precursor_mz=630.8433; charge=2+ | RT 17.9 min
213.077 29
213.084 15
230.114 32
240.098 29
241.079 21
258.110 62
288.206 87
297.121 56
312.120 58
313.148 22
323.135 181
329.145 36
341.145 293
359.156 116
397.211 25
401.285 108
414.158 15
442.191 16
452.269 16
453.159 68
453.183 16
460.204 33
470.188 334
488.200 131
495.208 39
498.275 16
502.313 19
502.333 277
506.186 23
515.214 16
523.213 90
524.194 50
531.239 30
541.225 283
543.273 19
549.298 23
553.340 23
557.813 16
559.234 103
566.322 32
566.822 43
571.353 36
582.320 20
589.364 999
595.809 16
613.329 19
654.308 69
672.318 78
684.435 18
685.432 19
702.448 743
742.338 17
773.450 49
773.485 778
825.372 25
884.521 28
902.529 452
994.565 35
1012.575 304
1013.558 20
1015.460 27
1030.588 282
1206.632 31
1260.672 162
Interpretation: ETQEALSTLLR
Probability: 99%
Mods: none | Explained intensity: 85% | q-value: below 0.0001 | Order not fixed by the main ion series: L10-R11
Identified fragments: b2-H2O (213.084); int(TQ) (230.114); int(QE-H2O) (240.098); int(QE) (258.110); y2 (288.206); int(QEA) (329.145); b3-H2O (341.145); b3 (359.156); y3 (401.285); a4 (460.204); b4-H2O (470.188); b4 (488.200); y4 (502.333); a5 (531.239); b5-H2O (541.225); y10-NH3^2 (557.813); b5 (559.234); y10^2 (566.322); y10^2 iso1 (566.822); y5-H2O (571.353); y5 (589.364); b6-H2O (654.308); b6 (672.318); y6-H2O (684.435); y6 (702.448); y7 (773.485); y8-H2O (884.521); y8 (902.529); y9-H2O (1012.575); y9-NH3 (1013.558); y9 (1030.588); prec (1260.672)

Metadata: The sample comes from Saccharomyces cerevisiae. Sample conditions: strain: BY4741; material: isolated vacuoles; genotype: wild type; time: stationary phase. Protease used: trypsin.